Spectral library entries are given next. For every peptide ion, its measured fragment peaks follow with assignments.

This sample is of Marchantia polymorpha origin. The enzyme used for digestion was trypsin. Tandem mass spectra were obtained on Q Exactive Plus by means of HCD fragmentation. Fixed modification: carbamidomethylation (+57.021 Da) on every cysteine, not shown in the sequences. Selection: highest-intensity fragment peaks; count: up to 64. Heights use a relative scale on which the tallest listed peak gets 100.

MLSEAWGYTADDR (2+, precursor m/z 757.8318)
<pre>
mz: 101.071, intensity: 9
mz: 102.055, intensity: 7, label: imm E
mz: 104.053, intensity: 27, label: imm M
mz: 109.269, intensity: 6
mz: 110.071, intensity: 13
mz: 118.068, intensity: 23
mz: 120.080, intensity: 13
mz: 129.102, intensity: 21
mz: 130.065, intensity: 6
mz: 130.085, intensity: 8
mz: 136.075, intensity: 30, label: imm Y
mz: 147.112, intensity: 8
mz: 155.080, intensity: 6
mz: 159.091, intensity: 19, label: imm W
mz: 172.115, intensity: 12
mz: 175.118, intensity: 50, label: y1
mz: 183.112, intensity: 8, label: LS-H2O internal
mz: 199.179, intensity: 8
mz: 200.138, intensity: 12
mz: 201.085, intensity: 6, label: EA internal
mz: 201.123, intensity: 10, label: LS internal
mz: 211.145, intensity: 7
mz: 217.081, intensity: 18, label: SE internal
mz: 217.136, intensity: 89, label: a2
mz: 227.174, intensity: 13
mz: 228.133, intensity: 9
mz: 245.131, intensity: 40, label: b2
mz: 246.155, intensity: 21
mz: 270.107, intensity: 6, label: SEA-H2O internal
mz: 274.120, intensity: 12
mz: 288.118, intensity: 35, label: SEA internal
mz: 290.145, intensity: 36, label: y2
mz: 314.153, intensity: 6, label: b3-H2O
mz: 325.184, intensity: 5
mz: 332.162, intensity: 13, label: b3
mz: 340.257, intensity: 7
mz: 401.201, intensity: 11, label: LSEA internal
mz: 425.695, intensity: 9
mz: 443.193, intensity: 10, label: b4-H2O
mz: 461.205, intensity: 6, label: b4
mz: 476.206, intensity: 6, label: y4
mz: 493.232, intensity: 7
mz: 507.226, intensity: 8
mz: 514.228, intensity: 7, label: b5-H2O
mz: 547.244, intensity: 9
mz: 566.254, intensity: 8
mz: 577.256, intensity: 19, label: y5
mz: 610.400, intensity: 28
mz: 676.289, intensity: 10
mz: 705.856, intensity: 6
mz: 740.314, intensity: 19, label: y6
mz: 793.398, intensity: 7
mz: 797.339, intensity: 100, label: y7
mz: 839.346, intensity: 20
mz: 938.417, intensity: 7
mz: 983.419, intensity: 83, label: y8
mz: 1025.439, intensity: 9
mz: 1054.454, intensity: 45, label: y9
mz: 1126.486, intensity: 10
mz: 1141.509, intensity: 5
mz: 1183.498, intensity: 16, label: y10
mz: 1239.564, intensity: 10
mz: 1270.531, intensity: 58, label: y11
mz: 1383.605, intensity: 7, label: y12
</pre>
Estimated confidence: very strong, 99%